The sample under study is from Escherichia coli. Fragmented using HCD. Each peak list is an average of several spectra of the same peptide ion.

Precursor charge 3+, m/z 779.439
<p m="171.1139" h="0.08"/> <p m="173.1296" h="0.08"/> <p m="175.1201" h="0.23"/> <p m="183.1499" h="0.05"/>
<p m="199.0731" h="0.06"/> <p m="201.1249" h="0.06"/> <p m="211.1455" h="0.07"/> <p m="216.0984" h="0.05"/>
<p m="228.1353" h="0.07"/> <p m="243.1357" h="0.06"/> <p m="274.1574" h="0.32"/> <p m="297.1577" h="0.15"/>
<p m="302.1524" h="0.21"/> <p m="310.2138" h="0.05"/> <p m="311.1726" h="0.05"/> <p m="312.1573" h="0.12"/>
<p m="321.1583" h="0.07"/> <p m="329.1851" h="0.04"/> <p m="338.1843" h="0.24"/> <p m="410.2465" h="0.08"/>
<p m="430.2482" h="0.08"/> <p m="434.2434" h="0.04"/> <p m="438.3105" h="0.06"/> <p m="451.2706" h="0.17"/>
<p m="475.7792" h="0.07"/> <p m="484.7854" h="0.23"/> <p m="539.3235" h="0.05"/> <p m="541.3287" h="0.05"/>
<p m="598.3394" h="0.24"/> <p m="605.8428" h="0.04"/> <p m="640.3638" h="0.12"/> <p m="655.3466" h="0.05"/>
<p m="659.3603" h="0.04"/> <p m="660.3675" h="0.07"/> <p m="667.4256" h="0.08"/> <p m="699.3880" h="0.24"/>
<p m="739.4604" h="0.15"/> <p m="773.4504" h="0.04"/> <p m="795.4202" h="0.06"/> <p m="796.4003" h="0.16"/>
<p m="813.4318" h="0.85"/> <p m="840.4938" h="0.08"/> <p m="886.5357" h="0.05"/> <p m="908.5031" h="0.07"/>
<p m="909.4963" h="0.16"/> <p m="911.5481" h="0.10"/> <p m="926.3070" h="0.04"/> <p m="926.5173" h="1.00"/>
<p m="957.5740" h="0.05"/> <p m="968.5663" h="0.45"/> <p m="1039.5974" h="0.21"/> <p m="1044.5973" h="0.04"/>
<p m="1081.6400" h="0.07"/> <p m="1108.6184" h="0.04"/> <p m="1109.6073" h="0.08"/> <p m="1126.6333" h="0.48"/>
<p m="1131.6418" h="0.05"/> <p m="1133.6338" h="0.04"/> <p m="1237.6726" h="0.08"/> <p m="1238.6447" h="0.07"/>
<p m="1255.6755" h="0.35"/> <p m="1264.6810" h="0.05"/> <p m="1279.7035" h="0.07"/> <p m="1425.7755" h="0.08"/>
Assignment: [Carbamidomethyl]-PFKPLVTAGIESLLNTFLYR
How sure: 98%
PTMs: carbamidomethylation on the N-terminus
Chemical formula: C111H174N26O29
Monoisotopic mass: 2335.2940 Da
Backbone bonds with an ion: 15 of 19
Organism: Escherichia coli
Order taken from the database: P1-F2, P4-V6, T7-A8
Fragment assignments: 171.11 int GI, 173.13 int VT-CO, 175.12 y1, 183.15 int PL-CO, 201.12 int VT, 211.15 int PL, 216.10 int NT, 228.14 int LN, 243.14 int IE, 274.16 a2, 302.15 b2, 310.21 int PLV, 311.17 int LNT-H2O, 321.16 y2-NH3, 329.19 int LNT, 338.18 y2, 430.25 b3, 434.24 y3-NH3, 438.31 int KPLV, 451.27 y3, 475.78 b9-H2O++, 484.79 b9++, 539.32 int PLVTAG, 541.33 b10++, 598.34 y4, 605.84 b11++, 699.39 y5, 739.46 b6, 795.42 y6-H2O, 796.40 y6-NH3, 813.43 y6, 908.50 y7-H2O, 909.50 y7-NH3, 911.55 b8, 926.52 y7, 968.57 b9, 1039.60 y8, 1081.64 b10, 1108.62 y9-H2O, 1109.61 y9-NH3, 1126.63 y9, 1237.67 y10-H2O, 1238.64 y10-NH3, 1255.68 y10, 1279.70 b12-H2O, 1425.78 y12